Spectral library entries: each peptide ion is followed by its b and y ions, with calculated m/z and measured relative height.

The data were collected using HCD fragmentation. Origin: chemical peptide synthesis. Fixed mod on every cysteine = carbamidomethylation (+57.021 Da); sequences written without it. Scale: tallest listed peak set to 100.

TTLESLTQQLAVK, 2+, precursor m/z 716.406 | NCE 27
147.113 28 y1
203.103 38 b2
246.181 21 y2
316.187 13 b3
317.218 31 y3
394.237 1 y7^2
430.302 16 y4
445.229 23 b4
494.295 3 y9^2
532.261 7 b5
558.361 17 y5
558.817 3 y10^2
615.359 17 y11^2
645.345 5 b6
665.882 1 y12^2
686.420 28 y6
746.393 3 b7
787.467 85 y7
874.452 2 b8
900.551 36 y8
987.583 100 y9
1002.510 4 b9
1115.594 4 b10
1116.626 65 y10
1186.631 3 b11
1229.710 30 y11
1285.700 2 b12

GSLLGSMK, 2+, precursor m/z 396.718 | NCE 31
145.061 14 b2
147.113 28 y1
258.145 23 b3
278.153 27 y2
365.185 16 y3
371.229 2 b4
422.207 96 y4
535.291 100 y5
648.375 32 y6

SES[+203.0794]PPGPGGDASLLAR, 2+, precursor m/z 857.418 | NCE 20
175.119 2 y1
246.156 2 y2
359.240 1 y3
507.193 2 b3
604.325 100 y13^2
630.393 1 y6
749.381 4 y14^2
956.516 6 y10
1013.537 1 y11
1110.590 5 y12
1207.643 5 y13

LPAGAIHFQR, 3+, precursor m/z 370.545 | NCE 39
175.119 100 y1
211.144 24 b2
294.156 50 y4^2
303.178 18 y2
350.698 5 y5^2
414.727 13 y7^2
450.246 78 y3
587.305 66 y4
700.389 15 y5
771.426 4 y6
828.448 6 y7
899.485 17 y8

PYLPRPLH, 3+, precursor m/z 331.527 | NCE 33
156.077 63 y1
261.123 8 b2
269.161 4 y2
310.187 18 y5^2
314.184 1 b5^2
366.214 16 y3
366.729 4 y6^2
522.315 3 y4
619.367 100 y5
627.361 2 b5
732.452 6 y6

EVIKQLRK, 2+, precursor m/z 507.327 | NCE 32
147.113 5 y1
229.118 46 b2
272.682 6 y4^2
303.214 7 y2
336.729 22 y5^2
342.202 4 b3
393.271 50 y6^2
434.274 46 b7^2
442.806 22 y7^2
544.357 92 y4
672.452 100 y5
785.536 81 y6
867.541 7 b7

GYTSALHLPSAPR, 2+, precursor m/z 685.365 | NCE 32
175.119 8 y1
221.092 13 b2
272.172 41 y2
322.140 4 b3
389.222 17 y7^2
430.241 3 y4
445.764 3 y8^2
480.209 5 b5
481.283 3 y9^2
524.799 5 y10^2
527.294 100 y5
575.322 18 y11^2
593.293 3 b6
640.378 55 y6
730.352 21 b7
777.437 74 y7
843.436 20 b8
890.521 27 y8
961.558 15 y9
1048.590 17 y10
1149.637 10 y11

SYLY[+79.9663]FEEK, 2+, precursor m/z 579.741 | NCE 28
147.113 4 y1
251.103 32 b2
276.155 8 y2
364.187 4 b3
405.198 3 y3
454.694 18 y6^2
536.225 8 y7^2
552.266 15 y4
607.216 2 b4
795.296 50 y5
908.380 100 y6
1071.443 2 y7

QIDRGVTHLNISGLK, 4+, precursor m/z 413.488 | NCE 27
147.113 60 y1
202.629 6 y4^2
259.171 2 y5^2
260.197 11 y2
317.218 49 y3
335.188 2 b6^2
372.734 6 y7^2
404.250 100 y4
432.258 36 y12^3
441.264 19 y8^2
454.241 6 b8^2
470.600 81 y13^3
491.788 36 y9^2
502.279 40 b14^3
508.295 34 y14^3
510.783 6 b9^2
517.334 30 y5
541.322 4 y10^2
567.804 15 b10^2
569.833 11 y11^2
624.346 8 b11^2
631.377 68 y6
669.368 2 b6
696.373 4 b13^2
744.461 38 y7
770.416 6 b7